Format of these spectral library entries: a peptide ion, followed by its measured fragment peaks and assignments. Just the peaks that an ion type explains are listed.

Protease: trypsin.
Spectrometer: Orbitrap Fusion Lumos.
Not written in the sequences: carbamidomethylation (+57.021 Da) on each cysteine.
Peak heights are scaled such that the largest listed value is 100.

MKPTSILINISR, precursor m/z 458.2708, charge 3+
173.129 51 int. SI-CO
175.120 21 y1
200.140 9 int. IN-CO
201.124 11 int. SI
228.135 9 int. IN
245.126 9 y2-NH3
262.151 16 y2
268.130 12 int. PTS-H2O
286.141 9 int. PTS
375.236 20 y3
399.225 13 int. PTSI
472.253 14 y4-NH3
489.279 100 y4
602.363 76 y5
641.336 7 b6-NH3
658.360 20 b6
715.448 33 y6
771.445 11 b7
Confidence: 99%

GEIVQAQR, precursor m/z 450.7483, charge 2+
101.071 9 immonium Q
158.093 7 y1-NH3
159.077 16 a2
175.119 46 y1
185.165 24 int. IV-CO
187.072 25 b2
213.161 6 int. IV
272.163 5 a3
286.151 5 y2-NH3
300.157 15 b3
303.179 5 y2
357.187 6 y3-NH3
374.216 24 y3
484.266 7 y4-H2O
485.252 11 y4-NH3
502.276 80 y4
601.345 100 y5
714.430 45 y6
Confidence: 99%

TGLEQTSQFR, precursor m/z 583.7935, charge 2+
143.117 4 int. GL-CO
159.076 16 b2
171.112 5 int. GL
175.118 9 y1
215.138 7 int. LE-CO
216.097 3 int. SQ
240.097 4 int. EQ-H2O
243.133 7 int. LE
254.149 3 b3-H2O
258.108 3 int. EQ
272.160 15 b3
322.187 7 y2
373.206 2 a4
383.192 2 b4-H2O
401.203 6 b4
450.243 7 y3
537.278 30 y4
638.326 57 y5
748.373 13 y6-H2O
749.360 18 y6-NH3
766.384 83 y6
877.417 15 y7-H2O
895.427 100 y7
1008.507 12 y8
1065.531 9 y9
Confidence: 99%

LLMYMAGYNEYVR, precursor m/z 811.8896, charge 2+
175.118 23 y1
199.181 45 a2
216.096 6 int. NE-CO
227.175 52 b2
244.093 5 int. NE
245.131 7 int. LM
267.115 29 int. MY-CO
295.111 19 int. MY
358.216 9 b3
407.156 6 int. YNE
426.149 6 int. MYM
437.251 11 y3
680.334 8 y5
843.400 15 y6
900.418 75 y7
954.439 5 y8-NH3
971.456 100 y8
1102.495 100 y9
1265.551 89 y10
1396.587 53 y11
Confidence: 99%

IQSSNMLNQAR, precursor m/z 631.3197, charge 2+
175.119 5 y1
216.098 1 int. QS
225.123 6 b2-NH3
242.150 9 b2
246.156 2 y2
329.183 2 b3
374.215 3 y3
471.230 3 y4-NH3
488.258 10 y4
601.342 14 y5
732.383 9 y6
829.392 2 y7-NH3
846.421 10 y7
933.453 19 y8
1002.477 3 y9-H2O
1003.465 5 y9-NH3
1020.489 100 y9
1130.546 12 y10-H2O
1131.527 10 y10-NH3
1148.554 7 y10
Confidence: 99%